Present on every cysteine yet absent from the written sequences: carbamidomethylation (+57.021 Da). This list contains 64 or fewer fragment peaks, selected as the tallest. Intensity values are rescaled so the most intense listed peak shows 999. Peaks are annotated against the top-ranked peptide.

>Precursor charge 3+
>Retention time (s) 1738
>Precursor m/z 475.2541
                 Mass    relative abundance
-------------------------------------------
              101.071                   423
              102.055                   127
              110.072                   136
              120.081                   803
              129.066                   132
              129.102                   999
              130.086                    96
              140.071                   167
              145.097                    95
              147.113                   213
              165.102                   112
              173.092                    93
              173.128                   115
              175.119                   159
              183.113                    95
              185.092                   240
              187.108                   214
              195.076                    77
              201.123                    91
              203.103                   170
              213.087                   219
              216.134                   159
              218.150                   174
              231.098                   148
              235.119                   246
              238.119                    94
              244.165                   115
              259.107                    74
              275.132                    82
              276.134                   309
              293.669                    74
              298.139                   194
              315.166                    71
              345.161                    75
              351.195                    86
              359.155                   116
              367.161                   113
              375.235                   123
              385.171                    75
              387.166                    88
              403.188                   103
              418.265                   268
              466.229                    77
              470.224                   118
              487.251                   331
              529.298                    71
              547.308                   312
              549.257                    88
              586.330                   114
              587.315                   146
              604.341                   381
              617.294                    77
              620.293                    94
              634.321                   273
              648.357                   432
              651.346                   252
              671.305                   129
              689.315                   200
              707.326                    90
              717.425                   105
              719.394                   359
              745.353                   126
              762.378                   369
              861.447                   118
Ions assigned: immonium Q 101.071, y5 604.341, b2 235.119, b6-H2O 689.315, y1 175.119, y5-NH3 587.315, immonium H 110.072, y3 375.235, y5-H2O 586.330, y6 717.425, b3-H2O 403.188, b5 620.293, b6 707.326, b4 549.257, b4(2+) 275.132, b8-NH3(2+) 466.229, b6-H2O(2+) 345.161, y5-H2O(2+) 293.669
Best candidate: HPWQASLQTSLR [firm]
Mods: none | Molecular formula: C63H98N20O18 | Matched intensity: 23% | Backbone bonds with an ion: 7 of 11 | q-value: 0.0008 | Neutral mass: 1422.740 Da | Residues the ladder does not order: H1-P2, W3-Q4, Q8-T9, S10-L11

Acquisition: Proteins were subjected to digestion with trypsin. Mass spectrometer: Q Exactive HF-X.